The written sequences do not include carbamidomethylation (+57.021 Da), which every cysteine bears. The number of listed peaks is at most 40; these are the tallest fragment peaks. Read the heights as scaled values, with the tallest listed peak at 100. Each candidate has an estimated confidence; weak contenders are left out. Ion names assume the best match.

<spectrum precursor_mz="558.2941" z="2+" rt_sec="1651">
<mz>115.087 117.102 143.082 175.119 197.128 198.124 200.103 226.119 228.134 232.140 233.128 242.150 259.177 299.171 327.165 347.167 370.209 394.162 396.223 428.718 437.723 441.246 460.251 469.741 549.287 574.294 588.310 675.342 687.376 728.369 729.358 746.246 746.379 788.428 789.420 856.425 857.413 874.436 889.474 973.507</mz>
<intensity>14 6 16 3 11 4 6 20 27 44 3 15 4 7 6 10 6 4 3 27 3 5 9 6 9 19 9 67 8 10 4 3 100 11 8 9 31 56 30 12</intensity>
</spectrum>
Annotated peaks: 115.087: a2, 143.082: b2, 175.119: y1, 200.103: internal QA, 228.134: internal VQ, 232.140: y2, 242.150: b3, 299.171: internal AVQ, 347.167: y3, 370.209: b4, 428.718: y8-H2O²⁺, 437.723: y8²⁺, 441.246: b5, 460.251: y4, 549.287: p-H2O²⁺, 574.294: y5, 675.342: y6, 728.369: y7-H2O, 729.358: y7-NH3, 746.379: y7, 856.425: y8-H2O, 857.413: y8-NH3, 874.436: y8, 973.507: y9
Sequence: AAVQATNLDGR
P(correct): 0.99
PTMs: none
Calculated monoisotopic mass: 1114.5731 Da
Intensity explained: 79%
Species: Homo sapiens
Precursor neutral mass: 1114.574 Da
Order not shown by the fragments: none
Likely also present: PQTTVIENGR (2+, m/z 557.80): 226.119: b2, 327.165: b3, 588.310: y5, 687.376: y6, 788.428: y7, 889.474: y8

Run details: In terms of species, the sample is from Homo sapiens. Ions fragmented via HCD.